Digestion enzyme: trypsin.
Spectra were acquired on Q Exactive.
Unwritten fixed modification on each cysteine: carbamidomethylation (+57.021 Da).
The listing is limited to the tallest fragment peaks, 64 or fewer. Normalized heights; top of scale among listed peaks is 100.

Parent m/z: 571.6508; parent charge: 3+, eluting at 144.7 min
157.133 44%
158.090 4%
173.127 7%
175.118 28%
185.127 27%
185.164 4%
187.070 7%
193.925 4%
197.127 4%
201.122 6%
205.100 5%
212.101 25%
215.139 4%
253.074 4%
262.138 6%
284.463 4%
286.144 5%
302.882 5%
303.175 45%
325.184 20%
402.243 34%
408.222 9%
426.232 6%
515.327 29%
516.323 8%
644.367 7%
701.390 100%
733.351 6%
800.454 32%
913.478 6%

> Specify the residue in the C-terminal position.
Arginine (R)

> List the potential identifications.
1. AIAPNLTTMVGELVGAR: 0.99

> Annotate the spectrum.
a(2) 157.133; y(1)-17 158.090; y(1) 175.118; b(2) 185.127; GE internal 187.070; LT-18 internal 197.127; PN internal 212.101; LT internal 215.139; y(3) 303.175; PNL internal 325.184; y(4) 402.243; PNLT internal 426.232; y(5) 515.327; y(6) 644.367; y(7) 701.390; y(8) 800.454; b(9) 913.478

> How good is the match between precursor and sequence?
m/z (calc) = 571.6503; error = +0.9 ppm.

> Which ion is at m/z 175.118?
m/z 175.118 = y(1); the last residue (R), charge 1+.

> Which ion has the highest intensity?
m/z 701.390: y(7), the last 7 residues (GELVGAR), charge 1+.

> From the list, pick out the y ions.
y1, y3, y4, y5, y6, y7 and y8.